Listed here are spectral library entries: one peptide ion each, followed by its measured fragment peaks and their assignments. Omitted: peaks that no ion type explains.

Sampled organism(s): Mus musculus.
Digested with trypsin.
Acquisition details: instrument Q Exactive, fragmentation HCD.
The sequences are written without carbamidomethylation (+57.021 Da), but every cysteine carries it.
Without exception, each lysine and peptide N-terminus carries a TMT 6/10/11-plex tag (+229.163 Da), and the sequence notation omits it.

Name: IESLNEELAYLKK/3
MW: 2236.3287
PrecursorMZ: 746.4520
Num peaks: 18
102.055 10 Imm-E
136.076 14 Imm-Y
230.171 100 intact tag
315.260 15 a1
343.255 16 b1
359.250 3 y1-NH3
376.276 62 y1
444.302 4 a2
472.299 19 b2
541.318 4 b3-H2O
559.329 14 b3
644.421 6 a4
672.416 13 b4
786.456 16 b5
915.499 14 b6
1044.541 21 b7
1157.629 3 b8
1158.627 4 b8 13C
Estimated confidence: near certain, 98%